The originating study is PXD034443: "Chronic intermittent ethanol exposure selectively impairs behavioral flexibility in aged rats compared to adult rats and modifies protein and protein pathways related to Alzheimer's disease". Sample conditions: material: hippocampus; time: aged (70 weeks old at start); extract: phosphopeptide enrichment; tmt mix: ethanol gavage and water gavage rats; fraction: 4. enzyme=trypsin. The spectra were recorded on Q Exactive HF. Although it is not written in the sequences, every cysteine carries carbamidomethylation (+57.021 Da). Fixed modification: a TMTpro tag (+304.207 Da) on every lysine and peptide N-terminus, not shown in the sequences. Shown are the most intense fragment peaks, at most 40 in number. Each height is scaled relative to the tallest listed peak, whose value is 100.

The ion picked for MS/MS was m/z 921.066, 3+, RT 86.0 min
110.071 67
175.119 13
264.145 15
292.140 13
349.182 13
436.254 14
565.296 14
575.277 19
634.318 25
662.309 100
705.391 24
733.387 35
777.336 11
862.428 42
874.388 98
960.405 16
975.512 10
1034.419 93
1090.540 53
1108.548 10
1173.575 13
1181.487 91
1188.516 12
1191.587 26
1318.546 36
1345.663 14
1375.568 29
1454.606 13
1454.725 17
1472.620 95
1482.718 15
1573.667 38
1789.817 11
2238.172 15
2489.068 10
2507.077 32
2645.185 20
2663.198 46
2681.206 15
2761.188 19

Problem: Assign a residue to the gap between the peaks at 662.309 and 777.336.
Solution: The residue mass of aspartate (D) is 115.027, which matches the gap of 115.027.

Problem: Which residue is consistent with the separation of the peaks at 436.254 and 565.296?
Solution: A gap of 129.042 fits glutamate (E), residue mass 129.043.

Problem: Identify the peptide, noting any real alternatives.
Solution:
- MES(ph)VELDTPGHFCPDSPESSR (99%)

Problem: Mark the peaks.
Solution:
ion	m/z
y6	662.309
y8	874.388
y13	1472.620
y9	1034.419
y10	1181.487
Imm-H	110.071
b7-H3PO4	1090.540
b5-H3PO4	862.428
y14	1573.667
y11	1318.546
b4-H3PO4	733.387
y12	1375.568
b8-H3PO4	1191.587
b3-H3PO4	634.318
p	2761.188
y5	575.277
b5	960.405
b11-H3PO4	1482.718
b10-H3PO4	1345.663
b2	565.296
b1	436.254
y1	175.119
y3	349.182
internal PGH	292.140
y13-H2O	1454.606
b7	1188.516
b13-H3PO4	1789.817
y7	777.336
b6-H3PO4	975.512
b20-H3PO4	2489.068

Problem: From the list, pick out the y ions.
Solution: y1, y3, y5, y6, y7, y8, y9, y10, y11, y12, y13 and y14.